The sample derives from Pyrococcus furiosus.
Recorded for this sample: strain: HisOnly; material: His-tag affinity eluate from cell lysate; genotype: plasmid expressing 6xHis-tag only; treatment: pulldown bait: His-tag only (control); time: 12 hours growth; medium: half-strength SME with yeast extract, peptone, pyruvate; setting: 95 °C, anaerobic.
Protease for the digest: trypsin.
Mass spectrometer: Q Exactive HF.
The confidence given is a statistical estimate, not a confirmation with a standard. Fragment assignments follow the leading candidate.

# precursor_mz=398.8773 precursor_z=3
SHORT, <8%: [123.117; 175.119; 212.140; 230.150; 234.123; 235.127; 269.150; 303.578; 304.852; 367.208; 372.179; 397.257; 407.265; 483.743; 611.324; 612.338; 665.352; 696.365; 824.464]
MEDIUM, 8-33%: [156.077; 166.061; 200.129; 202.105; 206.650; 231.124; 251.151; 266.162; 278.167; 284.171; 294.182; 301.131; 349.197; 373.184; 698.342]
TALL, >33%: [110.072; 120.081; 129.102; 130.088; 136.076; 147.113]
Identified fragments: [(147.113, "y1"), (294.182, "y2"), (407.265, "y3"), (665.352, "y5"), (230.150, "b2"), (367.208, "b3"), (129.102, "y1-H2O"), (130.088, "y1-NH3"), (212.140, "b2-H2O"), (349.197, "b3-H2O"), (266.162, "internal KH"), (301.131, "internal HY"), (372.179, "internal EEL"), (110.072, "Imm-H"), (120.081, "Imm-F"), (136.076, "Imm-Y")]
First choice: TKHYEELFK (very strong, 99%)
Modifications: none | Molecular formula: C56H83N13O16 | Calculated monoisotopic mass: 1193.6081 Da | Source protein: PUA domain-containing protein (PF0071, Q8U4L1) | Position in protein: 93-101 | Protein's organism: Pyrococcus furiosus | Precursor neutral mass: 1193.610 Da